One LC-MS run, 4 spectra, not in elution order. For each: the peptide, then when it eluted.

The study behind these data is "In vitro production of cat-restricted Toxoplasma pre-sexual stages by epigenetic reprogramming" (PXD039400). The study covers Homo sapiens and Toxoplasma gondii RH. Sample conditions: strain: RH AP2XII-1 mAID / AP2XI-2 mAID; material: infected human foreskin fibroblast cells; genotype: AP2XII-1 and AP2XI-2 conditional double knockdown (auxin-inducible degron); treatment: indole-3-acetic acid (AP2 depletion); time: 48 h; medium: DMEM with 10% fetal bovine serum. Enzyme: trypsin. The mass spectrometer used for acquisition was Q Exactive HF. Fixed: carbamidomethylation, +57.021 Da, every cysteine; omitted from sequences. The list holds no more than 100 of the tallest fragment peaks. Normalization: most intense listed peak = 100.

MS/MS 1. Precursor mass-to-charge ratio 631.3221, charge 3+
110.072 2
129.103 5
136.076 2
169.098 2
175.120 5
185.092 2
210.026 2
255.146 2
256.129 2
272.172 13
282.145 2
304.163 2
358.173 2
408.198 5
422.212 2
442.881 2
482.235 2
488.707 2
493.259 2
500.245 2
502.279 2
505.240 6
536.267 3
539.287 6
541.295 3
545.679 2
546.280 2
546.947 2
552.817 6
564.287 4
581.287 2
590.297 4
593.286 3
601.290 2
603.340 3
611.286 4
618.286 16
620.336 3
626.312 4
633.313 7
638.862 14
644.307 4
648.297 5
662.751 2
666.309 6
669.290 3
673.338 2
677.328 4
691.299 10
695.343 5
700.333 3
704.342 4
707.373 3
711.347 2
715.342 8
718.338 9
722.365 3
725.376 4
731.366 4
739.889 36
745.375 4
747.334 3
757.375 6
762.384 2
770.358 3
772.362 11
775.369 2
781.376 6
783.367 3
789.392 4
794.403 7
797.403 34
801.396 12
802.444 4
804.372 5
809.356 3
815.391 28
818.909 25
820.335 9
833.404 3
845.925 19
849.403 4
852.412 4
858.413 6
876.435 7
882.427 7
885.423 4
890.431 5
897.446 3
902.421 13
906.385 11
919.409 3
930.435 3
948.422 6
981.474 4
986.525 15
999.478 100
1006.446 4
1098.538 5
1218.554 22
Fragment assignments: 169.10 = b2; 175.12 = y1; 255.15 = y2-NH3; 256.13 = b3; 272.17 = y2; 282.15 = int(SPP); 408.20 = y7 2+; 500.25 = y9 2+; 539.29 = b11 2+; 541.30 = int(PSEKV); 546.28 = y15 3+; 648.30 = b7-H2O; 666.31 = b7; 700.33 = y6-H2O; 718.34 = y6; 794.40 = b8; 815.39 = y7; 818.91 = y15 2+; 902.42 = y8; 981.47 = y9-H2O; 999.48 = y9; 1098.54 = y10
Matches: {"PASPPSEKVPSPSETEPR": "99%"}
Eluted at 49.9 min

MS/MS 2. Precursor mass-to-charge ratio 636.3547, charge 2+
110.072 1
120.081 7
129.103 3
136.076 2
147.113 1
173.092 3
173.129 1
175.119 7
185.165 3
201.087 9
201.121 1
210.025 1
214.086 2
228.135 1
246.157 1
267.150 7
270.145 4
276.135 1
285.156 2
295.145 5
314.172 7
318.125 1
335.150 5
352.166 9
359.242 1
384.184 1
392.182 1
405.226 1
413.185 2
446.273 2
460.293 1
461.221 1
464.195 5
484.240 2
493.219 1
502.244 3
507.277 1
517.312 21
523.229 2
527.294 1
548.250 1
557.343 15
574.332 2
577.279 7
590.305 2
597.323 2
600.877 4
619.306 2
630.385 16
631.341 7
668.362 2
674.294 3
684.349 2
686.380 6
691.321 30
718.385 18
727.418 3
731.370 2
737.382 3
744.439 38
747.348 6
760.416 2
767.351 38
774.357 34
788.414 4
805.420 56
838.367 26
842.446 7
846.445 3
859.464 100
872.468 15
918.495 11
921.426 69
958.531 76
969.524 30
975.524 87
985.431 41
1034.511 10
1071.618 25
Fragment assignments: 173.09 = a2; 175.12 = y1; 201.09 = b2; 246.16 = y2; 285.16 = int(NLG); 314.17 = b3; 359.24 = y3; 460.29 = y4; 517.31 = y5; 727.42 = y7-NH3; 737.38 = b7-H2O; 744.44 = y7; 842.45 = y8-NH3; 859.46 = y8; 958.53 = y9; 1071.62 = y10
Matches: {"AELVN(deam)NLGTIAR": "99%"}
Eluted at 102.7 min

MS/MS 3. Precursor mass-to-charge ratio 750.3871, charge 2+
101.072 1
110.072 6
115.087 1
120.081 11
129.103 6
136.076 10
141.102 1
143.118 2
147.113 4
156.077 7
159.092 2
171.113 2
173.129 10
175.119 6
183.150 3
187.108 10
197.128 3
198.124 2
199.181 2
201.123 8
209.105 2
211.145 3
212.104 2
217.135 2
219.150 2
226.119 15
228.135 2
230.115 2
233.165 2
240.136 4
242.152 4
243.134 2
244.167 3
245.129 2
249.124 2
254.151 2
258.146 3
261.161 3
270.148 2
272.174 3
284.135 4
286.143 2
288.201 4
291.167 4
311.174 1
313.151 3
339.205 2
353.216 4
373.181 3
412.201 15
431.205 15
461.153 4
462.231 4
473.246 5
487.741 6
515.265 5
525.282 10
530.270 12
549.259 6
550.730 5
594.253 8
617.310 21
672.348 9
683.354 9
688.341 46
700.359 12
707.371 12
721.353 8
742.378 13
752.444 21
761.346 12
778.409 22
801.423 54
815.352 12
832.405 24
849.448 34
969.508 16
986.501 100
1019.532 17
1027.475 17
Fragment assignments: 101.07 = imm. Q; 110.07 = imm. H; 120.08 = imm. F; 156.08 = y1; 159.09 = imm. W; 173.13 = a2; 201.12 = b2; 209.11 = y2-H2O; 240.14 = int(ASV-H2O); 258.15 = int(ASV); 270.15 = b3-H2O; 284.14 = y3; 313.15 = int(SPQ); 431.21 = y4; 525.28 = int(PQWL); 530.27 = y5; 617.31 = y6; 683.35 = int(PQWLAS); 688.34 = y7; 801.42 = y8; 969.51 = y9-H2O
Matches: {"SISPQWLASVFGAH": "99%"}
Eluted at 276.6 min

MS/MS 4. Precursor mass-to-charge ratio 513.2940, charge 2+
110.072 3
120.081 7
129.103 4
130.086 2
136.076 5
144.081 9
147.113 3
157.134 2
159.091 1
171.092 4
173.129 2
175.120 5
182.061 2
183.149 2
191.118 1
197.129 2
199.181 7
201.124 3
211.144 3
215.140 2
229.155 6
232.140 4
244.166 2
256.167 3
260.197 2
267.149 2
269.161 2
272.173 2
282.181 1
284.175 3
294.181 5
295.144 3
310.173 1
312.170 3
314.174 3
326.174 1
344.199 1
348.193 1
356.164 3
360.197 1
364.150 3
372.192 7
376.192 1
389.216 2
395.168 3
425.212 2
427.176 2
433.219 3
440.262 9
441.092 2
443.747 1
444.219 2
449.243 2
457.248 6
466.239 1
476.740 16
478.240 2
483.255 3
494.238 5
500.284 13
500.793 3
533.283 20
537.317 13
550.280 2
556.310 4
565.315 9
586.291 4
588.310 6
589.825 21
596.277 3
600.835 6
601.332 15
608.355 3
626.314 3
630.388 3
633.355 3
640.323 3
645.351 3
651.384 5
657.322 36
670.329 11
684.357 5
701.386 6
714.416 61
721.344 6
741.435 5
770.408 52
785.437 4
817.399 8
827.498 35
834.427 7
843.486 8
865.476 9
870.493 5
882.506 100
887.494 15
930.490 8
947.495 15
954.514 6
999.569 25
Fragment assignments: 120.08 = imm. F; 129.10 = y1-H2O; 130.09 = y1-NH3; 136.08 = imm. Y; 147.11 = y1; 256.17 = b3; 294.18 = y2; 457.25 = y3; 586.29 = y4; 657.32 = y5; 770.41 = y6; 865.48 = y7-H2O; 954.51 = y8
Matches: {"AAILAEYFK": "90%"}
Eluted at 144.8 min